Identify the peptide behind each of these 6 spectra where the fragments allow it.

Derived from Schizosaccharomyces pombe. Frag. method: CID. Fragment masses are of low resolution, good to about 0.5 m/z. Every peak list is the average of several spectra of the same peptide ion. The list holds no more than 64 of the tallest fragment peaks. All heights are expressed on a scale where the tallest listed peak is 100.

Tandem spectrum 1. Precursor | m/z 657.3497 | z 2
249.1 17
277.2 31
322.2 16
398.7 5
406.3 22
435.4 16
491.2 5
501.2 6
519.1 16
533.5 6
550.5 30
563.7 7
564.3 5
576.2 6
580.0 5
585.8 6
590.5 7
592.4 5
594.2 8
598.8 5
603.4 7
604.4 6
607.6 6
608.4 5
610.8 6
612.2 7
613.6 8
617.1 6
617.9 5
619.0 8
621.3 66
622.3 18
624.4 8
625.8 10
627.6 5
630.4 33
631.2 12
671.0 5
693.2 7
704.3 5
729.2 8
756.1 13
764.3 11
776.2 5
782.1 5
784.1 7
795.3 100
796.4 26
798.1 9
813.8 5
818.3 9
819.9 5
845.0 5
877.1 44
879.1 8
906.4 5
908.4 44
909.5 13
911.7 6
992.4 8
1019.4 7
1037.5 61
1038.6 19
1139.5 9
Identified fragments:
m/z 322.2: y2 +FR
m/z 795.3: y6
m/z 908.4: y7 +L
m/z 1037.5: y8 +E
m/z 277.2: b2 +YL
m/z 406.3: b3 +E
m/z 519.1: b4 +L
m/z 992.4: b8
m/z 1139.5: b9 +F
m/z 1019.4: y8-18
m/z 501.2: b4-18
m/z 249.1: a2
m/z 491.2: a4
m/z 796.4: y6 isotope
m/z 909.5: y7 isotope
m/z 1038.6: y8 isotope
Best hit: YLELQLTMFR, 0.99
Mods: none
Chemical formula: C61H96N14O16S
Backbone bonds with an ion: 5 of 9
Protein match: Dolichyl-phosphate-mannose--protein mannosyltransferase 4 (ogm4, O42933)

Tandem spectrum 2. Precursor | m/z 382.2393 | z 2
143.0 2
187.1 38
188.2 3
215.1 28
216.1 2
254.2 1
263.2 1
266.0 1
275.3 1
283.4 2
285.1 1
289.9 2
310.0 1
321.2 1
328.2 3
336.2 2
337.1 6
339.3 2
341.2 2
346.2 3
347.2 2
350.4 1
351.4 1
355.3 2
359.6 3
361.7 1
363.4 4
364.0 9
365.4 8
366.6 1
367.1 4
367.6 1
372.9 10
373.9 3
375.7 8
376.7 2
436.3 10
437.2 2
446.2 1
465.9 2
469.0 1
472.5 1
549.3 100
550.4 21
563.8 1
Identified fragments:
m/z 436.3: y4
m/z 549.3: y5 +L
m/z 215.1: b2 +TL
m/z 328.2: b3 +L
m/z 187.1: a2
m/z 437.2: y4 isotope
m/z 550.4: y5 isotope
Best hit: TLLAAFK, 0.75; else something unlisted, 0.25

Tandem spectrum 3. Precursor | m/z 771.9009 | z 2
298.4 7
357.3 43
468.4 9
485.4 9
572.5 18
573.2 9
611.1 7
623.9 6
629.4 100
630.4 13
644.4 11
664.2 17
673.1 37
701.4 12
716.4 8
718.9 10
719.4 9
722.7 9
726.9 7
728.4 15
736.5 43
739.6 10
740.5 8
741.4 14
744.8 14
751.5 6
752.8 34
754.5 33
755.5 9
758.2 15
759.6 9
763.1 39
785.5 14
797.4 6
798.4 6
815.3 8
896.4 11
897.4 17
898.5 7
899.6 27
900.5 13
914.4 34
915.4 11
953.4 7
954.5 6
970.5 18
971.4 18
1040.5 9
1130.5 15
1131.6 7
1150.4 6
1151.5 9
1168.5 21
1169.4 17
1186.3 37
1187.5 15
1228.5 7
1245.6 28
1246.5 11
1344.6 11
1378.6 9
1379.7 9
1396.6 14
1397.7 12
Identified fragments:
m/z 357.3: y3 +PLK
m/z 485.4: y4 +Q
m/z 572.5: y5 +S
m/z 629.4: y6 +G
m/z 728.4: y7 +V
m/z 785.5: y8 +G
m/z 899.6: y9 +N
m/z 970.5: y10 +A
m/z 1130.5: y11 +C(+57.02)
m/z 1245.6: y12 +D
m/z 1344.6: y13 +V
m/z 673.1: y13(2+)
m/z 298.4: b3 +VVV
m/z 573.2: b5 +DC(+57.02)
m/z 644.4: b6 +A
m/z 758.2: b7 +N
m/z 815.3: b8 +G
m/z 914.4: b9 +V
m/z 971.4: b10 +G
m/z 1186.3: b12 +SQ
m/z 1396.6: b14 +PL
m/z 1228.5: y12-17
m/z 741.4: b7-17
m/z 797.4: b8-18
m/z 798.4: b8-17
m/z 896.4: b9-18
m/z 897.4: b9-17
m/z 1040.5: b11-18
m/z 1168.5: b12-18
m/z 1378.6: b14-18
m/z 1379.7: b14-17
m/z 763.1: p-18(2+)
m/z 630.4: y6 isotope
m/z 898.5: b9-17 isotope
m/z 900.5: y9 isotope
m/z 915.4: b9 isotope
m/z 1131.6: y11 isotope
m/z 1169.4: b12-18 isotope
m/z 1187.5: b12 isotope
m/z 1246.5: y12 isotope
m/z 1397.7: b14 isotope
Best hit: VVVDC(+57.02)ANGVGSQPLK, 0.99
Mods: carbamidomethylation on C5
Chemical formula: C65H111N19O22S
Backbone bonds with an ion: 12 of 14
Protein match: Phosphoacetylglucosamine mutase 1 (SPAC13C5.05c, Q09687)

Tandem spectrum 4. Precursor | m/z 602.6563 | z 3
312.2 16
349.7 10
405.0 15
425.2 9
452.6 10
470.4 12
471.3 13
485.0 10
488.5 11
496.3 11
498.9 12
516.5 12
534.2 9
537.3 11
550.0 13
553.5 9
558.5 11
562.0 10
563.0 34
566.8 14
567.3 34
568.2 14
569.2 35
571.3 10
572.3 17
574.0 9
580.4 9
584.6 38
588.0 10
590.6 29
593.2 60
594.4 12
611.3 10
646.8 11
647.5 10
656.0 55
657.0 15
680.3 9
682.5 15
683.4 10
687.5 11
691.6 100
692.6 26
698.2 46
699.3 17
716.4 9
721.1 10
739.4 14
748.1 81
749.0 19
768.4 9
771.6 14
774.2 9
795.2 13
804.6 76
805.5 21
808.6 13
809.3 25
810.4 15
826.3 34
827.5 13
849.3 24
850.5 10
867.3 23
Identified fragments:
m/z 611.3: y5
m/z 698.2: y6 +S
m/z 826.3: y7 +Q
m/z 470.4: y8(2+) +I
m/z 534.2: y10(2+) +AG
m/z 563.0: y11(2+) +G
m/z 656.0: y12(2+) +W
m/z 691.6: y13(2+) +A
m/z 748.1: y14(2+) +I
m/z 804.6: y15(2+) +I
m/z 569.2: y16(3+) +P
m/z 312.2: b3 +TPI
m/z 425.2: b4 +I
m/z 496.3: b5 +A
m/z 739.4: b7 +WG
m/z 867.3: b9 +AG
m/z 646.8: b13(2+) or y12-18(2+)
m/z 699.3: y6 isotope
Best hit: TPIIAWGAGIQSPTHEK, 0.99
Mods: none
Chemical formula: C82H128N22O24
Backbone bonds with an ion: 11 of 16
Protein match: GPI ethanolamine phosphate transferase 1 (its8, Q8WZK2)

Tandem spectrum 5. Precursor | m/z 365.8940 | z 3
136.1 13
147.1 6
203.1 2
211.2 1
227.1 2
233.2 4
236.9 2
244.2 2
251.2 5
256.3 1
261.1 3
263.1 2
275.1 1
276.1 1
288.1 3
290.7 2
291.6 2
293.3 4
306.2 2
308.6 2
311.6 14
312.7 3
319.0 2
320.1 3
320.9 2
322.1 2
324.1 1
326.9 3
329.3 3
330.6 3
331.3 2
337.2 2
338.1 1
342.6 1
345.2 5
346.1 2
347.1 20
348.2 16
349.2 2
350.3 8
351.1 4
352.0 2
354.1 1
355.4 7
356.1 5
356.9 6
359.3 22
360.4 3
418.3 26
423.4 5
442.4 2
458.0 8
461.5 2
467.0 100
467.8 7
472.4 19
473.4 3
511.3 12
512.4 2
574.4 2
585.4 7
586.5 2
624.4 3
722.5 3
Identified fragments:
m/z 288.1: y2 +LR
m/z 359.3: y3 +A
m/z 472.4: y4 +L
m/z 585.4: y5 +I
m/z 293.3: y5(2+)
m/z 722.5: y6 +H
m/z 418.3: y7(2+) +I
m/z 467.0: y8(2+) +P
m/z 311.6: y8(3+)
m/z 261.1: b2 +YP
m/z 511.3: b4 +IH
m/z 624.4: b5 +I
m/z 233.2: a2
m/z 136.1: immonium Y
m/z 360.4: y3 isotope
m/z 473.4: y4 isotope
m/z 512.4: b4 isotope
m/z 586.5: y5 isotope
Best hit: YPIHILALR, 0.99
Mods: none
Chemical formula: C53H86N14O11
Backbone bonds with an ion: 7 of 8
Protein match: Uncharacterized protein C5H10.12c (SPAC5H10.12c, Q09680)

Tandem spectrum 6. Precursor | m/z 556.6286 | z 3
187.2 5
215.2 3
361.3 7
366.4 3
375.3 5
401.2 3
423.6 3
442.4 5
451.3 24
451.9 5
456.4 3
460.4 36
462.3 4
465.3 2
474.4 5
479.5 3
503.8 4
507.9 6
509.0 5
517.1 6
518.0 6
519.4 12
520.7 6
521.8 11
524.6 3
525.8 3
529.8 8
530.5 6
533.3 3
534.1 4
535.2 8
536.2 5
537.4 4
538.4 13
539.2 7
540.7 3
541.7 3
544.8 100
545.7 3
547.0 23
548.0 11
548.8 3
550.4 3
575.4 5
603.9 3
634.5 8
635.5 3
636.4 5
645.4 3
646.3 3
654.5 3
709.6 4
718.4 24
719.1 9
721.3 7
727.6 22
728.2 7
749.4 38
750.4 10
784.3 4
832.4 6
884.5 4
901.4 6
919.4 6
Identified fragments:
m/z 462.3: y4
m/z 519.4: y5 +G
m/z 721.3: y7 +SD
m/z 919.4: y9 +PT
m/z 460.4: y9(2+)
m/z 727.6: y14(2+)
m/z 215.2: b2 +TL
m/z 636.4: b6
m/z 749.4: b7 +L
m/z 451.3: y9-18(2+)
m/z 718.4: y14-18(2+)
m/z 187.2: a2
m/z 750.4: b7 isotope
Best hit: TLGQHVLPTSDGTSVR, 0.99
Mods: none
Chemical formula: C70H118N22O25
Backbone bonds with an ion: 6 of 15
Protein match: U3 small nucleolar RNA-associated protein 21 homolog (SPCC1672.07, O14053)